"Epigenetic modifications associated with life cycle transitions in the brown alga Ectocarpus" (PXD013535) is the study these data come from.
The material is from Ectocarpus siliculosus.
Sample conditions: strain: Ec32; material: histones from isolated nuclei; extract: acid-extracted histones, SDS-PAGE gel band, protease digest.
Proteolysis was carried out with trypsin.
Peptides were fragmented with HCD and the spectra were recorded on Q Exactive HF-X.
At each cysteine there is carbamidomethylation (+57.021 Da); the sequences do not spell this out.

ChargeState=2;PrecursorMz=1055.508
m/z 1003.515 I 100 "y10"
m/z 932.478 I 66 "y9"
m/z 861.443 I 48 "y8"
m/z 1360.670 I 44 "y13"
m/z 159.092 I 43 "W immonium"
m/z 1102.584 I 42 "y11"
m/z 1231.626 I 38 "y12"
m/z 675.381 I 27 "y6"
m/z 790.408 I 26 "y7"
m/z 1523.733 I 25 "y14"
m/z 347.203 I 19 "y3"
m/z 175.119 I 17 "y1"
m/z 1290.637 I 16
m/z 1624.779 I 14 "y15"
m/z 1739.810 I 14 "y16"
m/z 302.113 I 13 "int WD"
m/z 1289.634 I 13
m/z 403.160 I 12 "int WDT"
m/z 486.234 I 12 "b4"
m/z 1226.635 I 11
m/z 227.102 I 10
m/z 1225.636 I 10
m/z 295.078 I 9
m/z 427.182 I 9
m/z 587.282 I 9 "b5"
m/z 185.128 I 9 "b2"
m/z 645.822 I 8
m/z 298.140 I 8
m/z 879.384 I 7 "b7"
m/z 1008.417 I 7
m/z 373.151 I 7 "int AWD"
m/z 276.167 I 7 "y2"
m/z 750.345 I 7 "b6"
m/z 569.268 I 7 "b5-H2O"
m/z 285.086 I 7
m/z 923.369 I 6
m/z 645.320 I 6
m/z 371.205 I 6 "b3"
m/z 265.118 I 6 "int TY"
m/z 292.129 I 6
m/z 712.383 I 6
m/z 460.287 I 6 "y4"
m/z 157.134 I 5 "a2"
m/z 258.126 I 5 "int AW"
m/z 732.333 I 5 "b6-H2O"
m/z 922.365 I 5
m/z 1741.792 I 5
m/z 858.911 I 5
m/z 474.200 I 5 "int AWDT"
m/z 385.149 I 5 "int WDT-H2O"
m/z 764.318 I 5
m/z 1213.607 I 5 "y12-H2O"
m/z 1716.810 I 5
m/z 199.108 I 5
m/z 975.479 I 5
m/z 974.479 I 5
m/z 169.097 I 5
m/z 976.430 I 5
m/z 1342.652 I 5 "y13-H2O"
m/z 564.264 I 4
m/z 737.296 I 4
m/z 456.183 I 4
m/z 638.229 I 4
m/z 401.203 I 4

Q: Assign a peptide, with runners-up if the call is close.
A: LAWDTYEEVAAADNTIATR (99%)